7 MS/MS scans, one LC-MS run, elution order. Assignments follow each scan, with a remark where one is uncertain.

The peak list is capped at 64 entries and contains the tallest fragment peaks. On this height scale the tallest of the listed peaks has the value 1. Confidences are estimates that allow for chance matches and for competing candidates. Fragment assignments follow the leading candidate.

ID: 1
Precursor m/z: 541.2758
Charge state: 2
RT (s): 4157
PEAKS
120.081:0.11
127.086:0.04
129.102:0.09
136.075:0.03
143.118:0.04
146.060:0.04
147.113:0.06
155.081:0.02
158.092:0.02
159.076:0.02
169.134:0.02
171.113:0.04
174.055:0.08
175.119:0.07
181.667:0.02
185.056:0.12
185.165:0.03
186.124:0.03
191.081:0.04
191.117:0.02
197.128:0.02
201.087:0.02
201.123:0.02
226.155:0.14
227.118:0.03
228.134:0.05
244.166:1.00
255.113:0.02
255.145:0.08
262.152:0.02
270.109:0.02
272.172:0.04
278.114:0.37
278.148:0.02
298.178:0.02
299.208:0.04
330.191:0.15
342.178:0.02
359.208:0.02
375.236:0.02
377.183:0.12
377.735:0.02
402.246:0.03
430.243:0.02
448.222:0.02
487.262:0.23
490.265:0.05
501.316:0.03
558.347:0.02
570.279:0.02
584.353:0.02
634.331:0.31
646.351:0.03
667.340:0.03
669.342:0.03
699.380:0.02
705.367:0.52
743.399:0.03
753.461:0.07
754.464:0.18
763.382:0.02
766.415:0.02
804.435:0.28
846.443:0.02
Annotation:
- 175.119: y1 +R
- 272.172: y2 +P
- 430.243: y4 +AS
- 487.262: y5 +G
- 634.331: y6 +F
- 705.367: y7 +A
- 804.435: y8 +V
- 278.114: b2 +SW[Trp->Kynurenin]
- 377.183: b3 +V
- 448.222: b4 +A
- 158.092: y1-NH3
- 255.145: y2-NH3
- 342.178: y3-NH3
- 143.118: internal VA-CO
- 159.076: internal AS
- 171.113: internal VA
- 120.081: imm F
Interpretation: SW[Trp->Kynurenin]VAFGASPR
P(correct): 0.90
Alternatives: none

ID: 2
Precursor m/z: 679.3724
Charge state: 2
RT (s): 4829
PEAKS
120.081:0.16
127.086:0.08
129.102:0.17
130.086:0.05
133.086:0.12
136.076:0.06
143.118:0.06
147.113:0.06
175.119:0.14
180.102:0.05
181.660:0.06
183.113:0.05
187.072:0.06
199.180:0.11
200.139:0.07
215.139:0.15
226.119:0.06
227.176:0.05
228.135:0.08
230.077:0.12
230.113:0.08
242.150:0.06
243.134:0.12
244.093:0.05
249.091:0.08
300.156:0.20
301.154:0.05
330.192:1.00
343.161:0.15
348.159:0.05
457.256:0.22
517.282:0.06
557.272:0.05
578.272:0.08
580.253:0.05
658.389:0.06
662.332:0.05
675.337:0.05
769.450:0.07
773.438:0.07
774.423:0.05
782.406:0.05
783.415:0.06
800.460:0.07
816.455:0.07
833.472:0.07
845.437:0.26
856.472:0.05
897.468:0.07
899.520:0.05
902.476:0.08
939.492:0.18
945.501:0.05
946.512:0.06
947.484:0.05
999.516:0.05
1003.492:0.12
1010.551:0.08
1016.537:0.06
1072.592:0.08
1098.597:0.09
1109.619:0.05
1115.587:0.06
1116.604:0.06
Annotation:
- 147.113: y1 +K
- 816.455: y7
- 945.501: y8 +E
- 243.134: b2 +LE
- 300.156: b3 +G
- 129.102: y1-H2O
- 130.086: y1-NH3
- 200.139: y2-H2O
- 215.139: a2
- 946.512: y8 13C
Interpretation: LEGLEDALQK[Carbamyl]AK
P(correct): 0.40
Alternatives: none

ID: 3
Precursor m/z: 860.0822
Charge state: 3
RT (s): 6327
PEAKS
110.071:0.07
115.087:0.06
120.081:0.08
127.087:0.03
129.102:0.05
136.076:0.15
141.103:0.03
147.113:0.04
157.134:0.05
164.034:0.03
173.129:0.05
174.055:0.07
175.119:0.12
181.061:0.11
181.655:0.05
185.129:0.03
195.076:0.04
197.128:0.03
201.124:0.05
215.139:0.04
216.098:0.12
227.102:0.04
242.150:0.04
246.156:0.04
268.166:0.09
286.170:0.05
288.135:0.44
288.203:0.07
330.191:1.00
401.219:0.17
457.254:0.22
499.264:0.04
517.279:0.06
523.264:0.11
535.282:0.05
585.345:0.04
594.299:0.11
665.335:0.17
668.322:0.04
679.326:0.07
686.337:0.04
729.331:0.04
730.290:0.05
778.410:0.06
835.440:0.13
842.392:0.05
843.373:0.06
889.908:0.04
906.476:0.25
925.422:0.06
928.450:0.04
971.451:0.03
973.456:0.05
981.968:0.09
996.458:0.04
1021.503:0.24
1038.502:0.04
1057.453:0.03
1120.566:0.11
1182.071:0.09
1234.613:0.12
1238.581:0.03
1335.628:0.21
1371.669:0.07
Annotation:
- 175.119: y1 +R
- 523.264: y5
- 594.299: y6 +A
- 665.335: y7 +A
- 778.410: y8 +L
- 835.440: y9 +G
- 906.476: y10 +A
- 1021.503: y11 +D
- 1120.566: y12 +V
- 1234.613: y13 +N
- 1371.669: y14 +H
- 686.337: y14 2+
- 889.908: y17 2+ +YED
- 925.422: y18 2+ +A
- 981.968: y19 2+ +L
- 1038.502: y20 2+ +I
- 1182.071: y22 2+ +PW[Trp->Kynurenin]
- 216.098: b2 +SQ
- 973.456: y19-NH3 2+
- 242.150: internal AGL
- 401.219: internal PW[Trp->Kynurenin]I
- 110.071: imm H
- 120.081: imm F
- 136.076: imm Y
Interpretation: SQPW[Trp->Kynurenin]ILAYEDHNVDAGLAAGFSGR
P(correct): 0.85
Alternatives: none

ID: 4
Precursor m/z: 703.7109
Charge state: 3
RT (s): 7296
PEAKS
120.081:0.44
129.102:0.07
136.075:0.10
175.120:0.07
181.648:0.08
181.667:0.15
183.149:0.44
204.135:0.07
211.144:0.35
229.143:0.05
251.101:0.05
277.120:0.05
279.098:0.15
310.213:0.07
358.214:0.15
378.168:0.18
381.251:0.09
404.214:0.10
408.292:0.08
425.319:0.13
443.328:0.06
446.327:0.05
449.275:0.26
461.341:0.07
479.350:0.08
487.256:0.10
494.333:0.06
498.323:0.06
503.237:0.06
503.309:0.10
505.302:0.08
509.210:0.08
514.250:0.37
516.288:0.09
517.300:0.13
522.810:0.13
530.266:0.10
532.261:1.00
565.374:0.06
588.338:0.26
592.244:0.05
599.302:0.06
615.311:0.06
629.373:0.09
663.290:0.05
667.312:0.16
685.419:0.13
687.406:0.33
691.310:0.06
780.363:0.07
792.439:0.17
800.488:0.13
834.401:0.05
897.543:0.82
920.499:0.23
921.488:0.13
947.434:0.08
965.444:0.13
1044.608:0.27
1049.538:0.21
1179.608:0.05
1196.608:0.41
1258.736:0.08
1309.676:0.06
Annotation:
- 204.135: y2 +GK
- 404.214: y4 +AE
- 517.300: y5 +L
- 588.338: y6 +A
- 687.406: y7 +V
- 800.488: y8 +L
- 897.543: y9 +P
- 449.275: y9 2+
- 1044.608: y10 +F
- 522.810: y10 2+
- 279.098: b2 +YD
- 378.168: b3 +V
- 509.210: b4 +M
- 780.363: b7 +VTA
- 965.444: b10 +AGG
- 129.102: y1-H2O
- 691.310: b6-H2O
- 947.434: b10-H2O
- 251.101: a2
- 310.213: internal PLV
- 358.214: internal FPL
- 381.251: internal PLVA
- 494.333: internal PLVAL
- 565.374: internal PLVALA
- 120.081: imm F
- 136.075: imm Y
Interpretation: YDVMVTAAGGVFPLVALAEGK at M+1
P(correct): 0.99
Alternatives: none

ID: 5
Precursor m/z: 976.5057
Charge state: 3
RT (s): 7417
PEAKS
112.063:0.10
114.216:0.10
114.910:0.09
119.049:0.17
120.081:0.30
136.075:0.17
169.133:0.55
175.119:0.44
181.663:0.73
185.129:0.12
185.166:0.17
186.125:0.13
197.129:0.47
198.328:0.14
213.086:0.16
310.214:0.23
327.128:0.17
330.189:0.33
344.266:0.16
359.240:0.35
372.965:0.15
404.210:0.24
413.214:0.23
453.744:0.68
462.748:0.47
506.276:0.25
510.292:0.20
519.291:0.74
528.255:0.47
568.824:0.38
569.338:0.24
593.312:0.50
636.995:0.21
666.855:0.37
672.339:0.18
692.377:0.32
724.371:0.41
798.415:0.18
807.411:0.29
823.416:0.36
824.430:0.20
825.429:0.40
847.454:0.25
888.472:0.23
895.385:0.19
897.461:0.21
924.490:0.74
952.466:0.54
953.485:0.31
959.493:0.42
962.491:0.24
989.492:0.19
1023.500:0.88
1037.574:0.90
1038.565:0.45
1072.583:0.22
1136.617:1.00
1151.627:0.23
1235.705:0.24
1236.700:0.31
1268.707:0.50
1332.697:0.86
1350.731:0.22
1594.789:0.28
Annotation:
- 175.119: y1 +R
- 359.240: y3 +AL
- 506.276: y4 +M[Oxidation]
- 593.312: y5 +S
- 692.377: y6 +V
- 823.416: y7 +M
- 952.466: y8 +E
- 1023.500: y9 +A
- 1332.697: y12 +PVL
- 666.855: y12 2+
- 528.255: b5
- 724.371: b7 +PV
- 825.429: b8 +T
- 413.214: b8 2+
- 924.490: b9 +V
- 462.748: b9 2+
- 1037.574: b10 +L
- 519.291: b10 2+
- 568.824: b11 2+ +V
- 1235.705: b12 +V
- 1350.731: b13 +D
- 959.493: y9-CH4SO
- 1072.583: y10-CH4SO
- 1268.707: y12-CH4SO
- 807.411: b8-H2O
- 404.210: b8-H2O 2+
- 453.744: b9-H2O 2+
- 169.133: internal PV-CO
- 185.129: internal LA
- 197.129: internal PV
- 310.214: internal PVL
- 510.292: internal PVLAE
- 1236.700: b12 13C
Interpretation: RADGQPVTVLVVDDEPVLAEMVSM[Oxidation]ALR at M+1
P(correct): 0.99
Alternatives: none

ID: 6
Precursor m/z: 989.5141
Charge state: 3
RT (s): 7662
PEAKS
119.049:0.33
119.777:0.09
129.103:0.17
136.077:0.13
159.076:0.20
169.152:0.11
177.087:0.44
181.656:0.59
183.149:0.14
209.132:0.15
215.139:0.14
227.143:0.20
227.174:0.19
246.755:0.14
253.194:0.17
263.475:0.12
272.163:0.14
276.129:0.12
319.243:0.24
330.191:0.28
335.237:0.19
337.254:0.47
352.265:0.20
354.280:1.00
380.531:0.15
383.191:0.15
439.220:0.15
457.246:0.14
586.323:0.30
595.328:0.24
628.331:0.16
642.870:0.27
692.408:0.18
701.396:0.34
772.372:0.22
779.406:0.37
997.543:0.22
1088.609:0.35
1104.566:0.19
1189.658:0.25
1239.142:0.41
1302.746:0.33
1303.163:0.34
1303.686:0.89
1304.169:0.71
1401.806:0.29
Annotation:
- 177.087: y2 +SA
- 227.174: b2 +IL
- 779.406: b7
- 1088.609: b10 +PLV
- 1189.658: b11 +T
- 595.328: b11 2+
- 1302.746: b12 +L
- 1401.806: b13 +V
- 701.396: b13 2+
- 1303.163: b25 2+
- 159.076: y2-H2O
- 586.323: b11-H2O 2+
- 642.870: b12-H2O 2+
- 692.408: b13-H2O 2+
Interpretation: ILTEANHPLVTLVATMDEAADKAAELASA at M+1
P(correct): 0.90
Alternatives: none

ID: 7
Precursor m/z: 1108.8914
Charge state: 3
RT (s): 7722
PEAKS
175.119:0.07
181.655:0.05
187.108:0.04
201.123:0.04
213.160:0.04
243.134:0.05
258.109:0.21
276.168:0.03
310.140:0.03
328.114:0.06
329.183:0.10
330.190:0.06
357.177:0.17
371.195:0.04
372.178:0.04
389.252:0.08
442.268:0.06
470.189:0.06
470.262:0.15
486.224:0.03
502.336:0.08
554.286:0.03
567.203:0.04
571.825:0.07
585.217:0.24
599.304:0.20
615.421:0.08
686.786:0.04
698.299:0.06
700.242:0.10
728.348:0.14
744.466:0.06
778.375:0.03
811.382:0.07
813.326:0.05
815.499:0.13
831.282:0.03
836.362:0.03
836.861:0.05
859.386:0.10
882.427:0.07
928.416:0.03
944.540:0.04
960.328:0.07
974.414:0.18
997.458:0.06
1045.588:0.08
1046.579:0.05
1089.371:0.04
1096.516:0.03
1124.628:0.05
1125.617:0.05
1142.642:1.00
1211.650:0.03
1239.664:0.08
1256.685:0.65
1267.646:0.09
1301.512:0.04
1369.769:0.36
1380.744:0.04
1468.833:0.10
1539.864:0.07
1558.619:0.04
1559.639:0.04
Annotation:
- 175.119: y1 +R
- 276.168: y2 +T
- 389.252: y3 +L
- 502.336: y4 +L
- 615.421: y5 +L
- 744.466: y6 +E
- 815.499: y7 +A
- 944.540: y8 +E
- 1045.588: y9 +T
- 1142.642: y10 +P
- 571.825: y10 2+
- 1256.685: y11 +N
- 1369.769: y12 +L
- 1468.833: y13 +V
- 1539.864: y14 +A
- 258.109: b3 +AAD
- 357.177: b4 +V
- 470.262: b5 +L
- 599.304: b6 +E
- 728.348: b7 +E
- 859.386: b8 +M
- 974.414: b9 +D
- 1301.512: b12 +PDD
- 1558.619: b15 +AAD
- 1124.628: y10-H2O
- 1125.617: y10-NH3
- 1239.664: y11-NH3
- 329.183: a4
- 442.268: a5
- 213.160: internal VL
- 243.134: internal LE
- 328.114: internal DPD
- 371.195: internal AADL
- 372.178: internal LEE
- 470.189: internal PDDAA
- 585.217: internal PDDAAD
Interpretation: AADVLEEMDPDDAADLLAVLNPTEAELLLTR at M+1
P(correct): 0.99
Alternatives: none

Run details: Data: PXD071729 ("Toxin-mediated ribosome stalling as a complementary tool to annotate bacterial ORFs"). Sample: Mycobacterium tuberculosis H37Rv. Enzyme used for proteolysis: trypsin. Note that the instrument was Orbitrap Eclipse.